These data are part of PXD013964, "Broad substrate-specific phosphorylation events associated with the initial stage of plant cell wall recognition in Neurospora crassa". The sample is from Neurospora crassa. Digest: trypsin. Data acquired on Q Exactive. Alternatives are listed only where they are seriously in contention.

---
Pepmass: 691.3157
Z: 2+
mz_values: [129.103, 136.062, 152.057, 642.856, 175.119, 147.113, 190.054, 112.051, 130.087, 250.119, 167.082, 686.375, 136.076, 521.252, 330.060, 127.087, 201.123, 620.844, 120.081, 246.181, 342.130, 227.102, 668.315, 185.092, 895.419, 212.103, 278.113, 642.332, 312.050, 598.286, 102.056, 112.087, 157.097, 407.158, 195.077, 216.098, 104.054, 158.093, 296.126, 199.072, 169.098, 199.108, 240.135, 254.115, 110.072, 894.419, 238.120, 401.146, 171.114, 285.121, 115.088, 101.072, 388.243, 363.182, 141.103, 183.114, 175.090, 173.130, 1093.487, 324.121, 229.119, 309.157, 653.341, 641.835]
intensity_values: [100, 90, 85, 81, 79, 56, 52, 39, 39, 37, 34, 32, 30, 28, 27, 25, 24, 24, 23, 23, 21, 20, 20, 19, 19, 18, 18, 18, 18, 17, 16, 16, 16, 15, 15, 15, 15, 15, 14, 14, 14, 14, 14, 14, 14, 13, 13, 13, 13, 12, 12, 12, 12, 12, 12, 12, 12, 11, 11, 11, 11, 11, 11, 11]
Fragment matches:
147.113	y(1)
246.181	y(2)
686.375	y(6)
129.103	y(1)-H2O
130.087	y(1)-NH3
240.135	b(2)-H2O
598.286	b(6)-H3PO4
642.332	precursor-H3PO4++
102.056	imm(E)
Sequence: KEGS[Phospho]VDPEDVVK (confidence 70%)
Observed mass: 1380.617 Da